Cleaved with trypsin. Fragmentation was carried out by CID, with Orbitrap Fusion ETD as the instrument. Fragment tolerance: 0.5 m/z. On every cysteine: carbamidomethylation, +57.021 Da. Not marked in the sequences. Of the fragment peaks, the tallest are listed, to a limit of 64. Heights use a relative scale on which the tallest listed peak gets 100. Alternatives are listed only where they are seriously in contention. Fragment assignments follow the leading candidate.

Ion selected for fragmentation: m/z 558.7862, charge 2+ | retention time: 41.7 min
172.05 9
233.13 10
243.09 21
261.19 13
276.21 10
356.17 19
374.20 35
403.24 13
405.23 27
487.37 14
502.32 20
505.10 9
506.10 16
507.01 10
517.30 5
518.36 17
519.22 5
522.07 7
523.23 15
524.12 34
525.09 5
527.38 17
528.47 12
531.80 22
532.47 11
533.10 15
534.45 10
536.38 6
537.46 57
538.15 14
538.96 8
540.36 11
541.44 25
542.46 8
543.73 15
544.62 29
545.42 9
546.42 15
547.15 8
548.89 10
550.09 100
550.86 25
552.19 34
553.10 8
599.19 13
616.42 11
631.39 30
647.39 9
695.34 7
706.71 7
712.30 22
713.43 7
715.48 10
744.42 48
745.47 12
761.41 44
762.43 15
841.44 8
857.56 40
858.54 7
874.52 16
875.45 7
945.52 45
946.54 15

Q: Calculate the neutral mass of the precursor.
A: Neutral mass: 1115.558 Da; formula: (m/z − 1.00728) × 2.

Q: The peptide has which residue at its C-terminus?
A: The residue is arginine (R).

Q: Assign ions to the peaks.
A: 276.21 y2 +TR, 405.23 y3 +E, 518.36 y4 +I, 647.39 y5 +E, 761.41 y6 +N, 874.52 y7 +L, 945.52 y8 +A, 172.05 b1 +[Carbamyl]-Q, 243.09 b2 +A, 356.17 b3 +L, 599.19 b5 +NE, 712.30 b6 +I, 841.44 b7 +E, 744.42 y6-NH3, 695.34 b6-NH3, 550.09 precursor-H2O^2, 519.22 y4+i, 713.43 b6+i, 745.47 y6-NH3+i, 762.43 y6+i, 875.45 y7+i, 946.54 y8+i

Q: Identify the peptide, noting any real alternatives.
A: [Carbamyl]-QALNEIETR - 90%

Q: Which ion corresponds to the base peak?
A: m/z 550.09 is identified as precursor-H2O^2, representing the whole peptide after loss of water.

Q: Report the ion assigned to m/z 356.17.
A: What appears at m/z 356.17 is b3, namely the first 3 residues (QAL), charge 1+.

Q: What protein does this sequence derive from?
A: Syntaxin-1B (Stx1b, P61264), residues 189 to 197.

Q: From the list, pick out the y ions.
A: y2, y3, y4, y5, y6, y7 and y8.